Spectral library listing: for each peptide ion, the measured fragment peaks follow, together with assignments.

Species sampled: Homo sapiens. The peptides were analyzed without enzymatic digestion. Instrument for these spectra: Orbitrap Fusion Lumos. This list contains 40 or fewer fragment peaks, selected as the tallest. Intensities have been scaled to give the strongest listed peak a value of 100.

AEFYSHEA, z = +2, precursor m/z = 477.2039
102.055 12 immonium E
110.072 31 immonium H
120.081 41 immonium F
129.103 100
136.076 29 immonium Y
156.077 24
157.134 8
173.093 79 a2
178.152 26
200.140 9
201.088 65 b2
225.099 15 internal-SH
226.156 10
267.110 9 internal-HE
283.145 11
309.156 26
356.158 25 y3
375.722 17
443.190 52 y4
459.236 10
507.237 9
511.202 13
511.504 8
517.206 8 internal-YSHE
532.319 13
532.821 22
535.233 13 internal-FYSH
606.255 45 y5
652.383 19
664.277 29
713.418 8
725.091 9
750.436 8
753.324 96 y6
765.652 8
953.485 14
1163.701 22
1221.723 83
1305.761 21
1334.808 15
Conf.: almost certain, 99%

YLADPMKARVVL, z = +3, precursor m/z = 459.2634
120.081 3
129.055 2
129.102 16
131.070 6
136.076 36 immonium Y
147.044 2
147.102 80
149.081 8
178.151 11
187.072 2 internal-AD
201.106 3
201.124 3
203.128 2
205.107 6
221.139 2
223.118 12
243.155 3
249.160 20 a2
277.155 4 b2
295.176 7
297.155 2
300.156 3 internal-LAD
336.254 6
338.197 2
366.265 3
368.271 15
415.286 2
428.263 3
557.378 10 y5
673.507 13
675.513 26
675.922 2
685.475 17 y6
733.529 5
782.473 13
816.515 8 y7
913.568 100 y8
1028.595 8 y9
1099.632 43 y10
1212.716 44 y11
Conf.: almost certain, 99%